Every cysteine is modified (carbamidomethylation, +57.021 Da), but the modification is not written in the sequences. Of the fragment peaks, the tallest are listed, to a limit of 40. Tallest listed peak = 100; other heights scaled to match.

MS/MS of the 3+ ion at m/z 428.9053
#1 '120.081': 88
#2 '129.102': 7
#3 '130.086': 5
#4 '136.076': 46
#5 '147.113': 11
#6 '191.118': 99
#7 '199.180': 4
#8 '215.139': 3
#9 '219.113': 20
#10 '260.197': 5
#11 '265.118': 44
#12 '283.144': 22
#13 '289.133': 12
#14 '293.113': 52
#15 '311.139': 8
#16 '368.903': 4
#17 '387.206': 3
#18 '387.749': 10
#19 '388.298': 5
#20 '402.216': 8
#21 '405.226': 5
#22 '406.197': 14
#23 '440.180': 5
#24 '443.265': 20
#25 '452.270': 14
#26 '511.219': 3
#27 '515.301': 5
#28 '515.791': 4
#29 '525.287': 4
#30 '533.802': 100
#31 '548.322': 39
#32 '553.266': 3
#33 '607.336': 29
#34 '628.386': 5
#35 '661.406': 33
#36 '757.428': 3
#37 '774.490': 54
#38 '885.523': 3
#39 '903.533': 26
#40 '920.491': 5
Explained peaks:
y1 147.113
y2 260.197
y4 548.322
y5 661.406
y6 774.490
y6^2 387.749
y7 903.533
y7^2 452.270
y8^2 533.802
y9^2 607.336
y9^3 405.226
b2 219.113
b4 511.219
y1-H2O 129.102
y1-NH3 130.086
y7-H2O 885.523
y7-H2O^2 443.265
y8-NH3^2 525.287
a2 191.118
YE-CO internal 265.118
FY-CO internal 283.144
CK internal 289.133
YE internal 293.113
FY internal 311.139
LIC internal 387.206
ICK internal 402.216
YEL internal 406.197
FYE internal 440.180
LICK internal 515.301
FYEL internal 553.266
immonium F 120.081
immonium Y 136.076
Ranked matches:
1) AFYELICKIK: 99%
Mods: only the fixed ones
Explained intensity: 96%
Bonds covered: 8 of 9
Order not fixed by the main ion series: C7-K8

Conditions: Fragmentation was done with HCD. No biological sample was used; the peptides were synthesised.